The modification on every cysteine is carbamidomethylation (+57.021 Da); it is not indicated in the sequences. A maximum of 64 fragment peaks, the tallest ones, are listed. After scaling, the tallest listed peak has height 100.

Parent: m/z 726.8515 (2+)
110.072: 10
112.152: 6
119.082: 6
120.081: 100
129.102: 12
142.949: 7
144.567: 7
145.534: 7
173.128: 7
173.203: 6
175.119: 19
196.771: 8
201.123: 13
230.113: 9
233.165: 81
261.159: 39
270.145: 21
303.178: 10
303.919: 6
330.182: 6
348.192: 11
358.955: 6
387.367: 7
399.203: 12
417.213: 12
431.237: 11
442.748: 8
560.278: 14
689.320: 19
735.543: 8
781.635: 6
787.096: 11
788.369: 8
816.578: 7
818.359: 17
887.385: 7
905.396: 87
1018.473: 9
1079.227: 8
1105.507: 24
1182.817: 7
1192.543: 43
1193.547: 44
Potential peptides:
1. FLSSLSEEEQQR (confidence 0.99)
Modifications: none | Calculated mass: 1451.6892 Da | Mass error: -0.5 ppm | Intensity explained: 75% | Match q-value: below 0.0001 | Protein match: Upstream binding transcription factor (ubtf, A0A8P4KEN4) | Observed mass: 1451.688 Da | Order taken from the database: F1-L2
Explained peaks: immonium F 120.081; internal LS-CO 173.128; y1 175.119; internal LS 201.123; a2 233.165; b2 261.159; y2 303.178; b3-H2O 330.182; b3 348.192; b4-H2O 417.213; y3 431.237; y4 560.278; y5 689.320; y6 818.359; y7-H2O 887.385; y7 905.396; y8 1018.473; y9 1105.507; y10 1192.543; y10 13C 1193.547

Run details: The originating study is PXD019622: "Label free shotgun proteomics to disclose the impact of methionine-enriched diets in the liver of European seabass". Sample: Dicentrarchus labrax. European seabass juveniles were fed plant-based diets with four dietary methionine levels (0.77%, 1%, 1.36% and 1.66% w/w; 1% is the reference diet) for 85 days in triplicate tanks. Liver proteomes of three fish per tank (nine per diet) were compared by label-free shotgun proteomics to assess the hepatic response to methionine supplementation. The sample: material: liver; time: 85 days of feeding. Digestion protease: trypsin. The data come from Q Exactive.